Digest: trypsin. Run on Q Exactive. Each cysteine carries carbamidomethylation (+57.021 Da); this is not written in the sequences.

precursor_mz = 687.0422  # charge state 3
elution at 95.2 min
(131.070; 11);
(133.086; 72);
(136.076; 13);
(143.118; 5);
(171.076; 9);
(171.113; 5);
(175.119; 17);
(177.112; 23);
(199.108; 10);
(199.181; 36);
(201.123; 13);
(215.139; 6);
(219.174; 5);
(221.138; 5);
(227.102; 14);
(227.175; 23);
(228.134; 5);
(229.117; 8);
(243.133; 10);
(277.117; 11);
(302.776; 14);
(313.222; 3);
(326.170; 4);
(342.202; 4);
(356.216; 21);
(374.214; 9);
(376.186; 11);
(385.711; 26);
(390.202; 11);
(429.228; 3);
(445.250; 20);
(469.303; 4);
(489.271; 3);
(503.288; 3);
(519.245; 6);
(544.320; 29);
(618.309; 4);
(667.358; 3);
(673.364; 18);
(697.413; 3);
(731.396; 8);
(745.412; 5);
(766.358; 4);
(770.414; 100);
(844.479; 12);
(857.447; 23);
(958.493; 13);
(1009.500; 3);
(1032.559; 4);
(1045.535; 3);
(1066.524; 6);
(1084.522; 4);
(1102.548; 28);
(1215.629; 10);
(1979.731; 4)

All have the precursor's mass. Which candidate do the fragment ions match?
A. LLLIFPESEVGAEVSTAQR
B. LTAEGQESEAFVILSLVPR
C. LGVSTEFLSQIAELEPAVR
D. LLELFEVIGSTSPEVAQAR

Which one? D, LLELFEVIGSTSPEVAQAR.

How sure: 99%
Assignments:
770.414  y(7)
199.181  a(2)
544.320  y(5)
1102.548  y(11)
385.711  y(7)^2+
857.447  y(8)
227.175  b(2)
356.216  b(3)
445.250  y(4)
673.364  y(6)
175.119  y(1)
227.102  int PE
958.493  y(9)
201.123  int EV-28
844.479  b(7)
277.117  int FE
390.202  int ELF
376.186  int FEV
243.133  int LE
1215.629  y(12)
199.108  int PE-28
374.214  y(3)
229.117  int EV
215.139  int LE-28
519.245  int ELFE
171.113  int IG
745.412  b(6)
143.118  int IG-28
326.170  int PEV
469.303  b(4)
342.202  int EVI
489.271  int LFEV
429.228  y(8)^2+
1045.535  y(10)
503.288  int LELF